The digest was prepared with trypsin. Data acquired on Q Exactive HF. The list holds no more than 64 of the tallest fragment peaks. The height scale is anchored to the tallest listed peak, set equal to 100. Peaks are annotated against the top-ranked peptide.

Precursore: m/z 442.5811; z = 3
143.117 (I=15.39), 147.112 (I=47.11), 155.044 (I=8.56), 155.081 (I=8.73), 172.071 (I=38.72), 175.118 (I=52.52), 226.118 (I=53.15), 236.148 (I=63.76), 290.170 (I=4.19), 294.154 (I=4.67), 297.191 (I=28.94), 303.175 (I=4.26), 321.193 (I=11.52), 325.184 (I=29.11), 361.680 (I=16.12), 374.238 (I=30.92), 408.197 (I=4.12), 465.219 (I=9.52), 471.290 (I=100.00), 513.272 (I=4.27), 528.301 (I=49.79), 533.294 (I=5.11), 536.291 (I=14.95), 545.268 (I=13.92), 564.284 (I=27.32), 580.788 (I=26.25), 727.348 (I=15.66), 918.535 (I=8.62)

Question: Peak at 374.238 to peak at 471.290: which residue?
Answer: The two peaks differ by 97.052; this matches proline (P), residue mass 97.053.

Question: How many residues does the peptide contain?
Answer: Peptide length = 13 residues.

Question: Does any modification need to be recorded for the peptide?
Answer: The answer is no.

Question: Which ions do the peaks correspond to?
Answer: 147.112 y1 +K, 374.238 y4 +GAV, 471.290 y5 +P, 236.148 y5^2, 918.535 y9, 528.301 y10^2 +H, 172.071 b2 +GN, 408.197 b4 +VH, 465.219 b5 +G, 564.284 b6 +V, 727.348 b7 +Y, 155.044 b2-NH3, 536.291 a6, 155.081 int(PG), 226.118 int(PGA), 294.154 int(VHG), 325.184 int(PGAV)

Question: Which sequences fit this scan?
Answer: GNVHGVYKPGAVK
Probability: 99%
Close rivals: none in contention